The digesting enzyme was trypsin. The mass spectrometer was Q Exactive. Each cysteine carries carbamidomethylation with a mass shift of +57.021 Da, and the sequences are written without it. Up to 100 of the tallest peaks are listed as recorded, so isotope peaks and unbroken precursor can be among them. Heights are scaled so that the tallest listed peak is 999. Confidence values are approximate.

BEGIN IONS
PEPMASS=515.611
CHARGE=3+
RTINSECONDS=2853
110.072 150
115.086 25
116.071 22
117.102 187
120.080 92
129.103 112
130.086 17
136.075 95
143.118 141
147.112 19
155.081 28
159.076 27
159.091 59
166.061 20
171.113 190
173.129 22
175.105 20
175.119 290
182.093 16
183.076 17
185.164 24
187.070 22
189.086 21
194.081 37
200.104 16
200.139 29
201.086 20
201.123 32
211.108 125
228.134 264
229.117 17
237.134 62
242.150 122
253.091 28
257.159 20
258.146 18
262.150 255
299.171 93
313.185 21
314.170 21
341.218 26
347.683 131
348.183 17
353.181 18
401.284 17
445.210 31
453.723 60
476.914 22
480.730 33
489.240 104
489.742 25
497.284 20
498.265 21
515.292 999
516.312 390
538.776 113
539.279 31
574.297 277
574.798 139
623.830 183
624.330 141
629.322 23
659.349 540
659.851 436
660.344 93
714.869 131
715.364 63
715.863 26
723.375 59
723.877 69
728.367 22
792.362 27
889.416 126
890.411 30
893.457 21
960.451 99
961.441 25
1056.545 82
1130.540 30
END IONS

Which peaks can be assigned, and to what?
y1 175.119 | y2 262.150 | y5 2+ 347.683 | y7 2+ 453.723 | y8 2+ 489.240 | y9 2+ 538.776 | y10 2+ 574.297 | y11 2+ 623.830 | y12 2+ 659.349 | y13 2+ 723.375 | b2 228.134 | b3 299.171 | y6-NH3 792.362 | y7-NH3 889.416 | y7-NH3 2+ 445.210 | y8-NH3 960.451 | y8-NH3 2+ 480.730 | y10-NH3 1130.540 | y13-NH3 2+ 714.869 | b2-NH3 211.108 | a2 200.139 | int(AV-CO) 143.118 | int(AV) 171.113 | int(QA) 200.104 | int(AVA) 242.150 | int(AVAV) 341.218 | imm. F 120.080 | y5 2+ iso1 348.183 | y8 2+ iso1 489.742 | y9 2+ iso1 539.279 | y10 2+ iso1 574.798 | y11 2+ iso1 624.330 | y12 2+ iso1 659.851 | y13-NH3 2+ iso1 715.364 | y13-NH3 2+ iso2 715.863 | y13 2+ iso1 723.877

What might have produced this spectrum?
#1 VQAVAVAPDRFESR 99%

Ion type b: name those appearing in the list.
b2 and b3.

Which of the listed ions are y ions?
y1, y2, y5, y7, y8, y9, y10, y11, y12 and y13.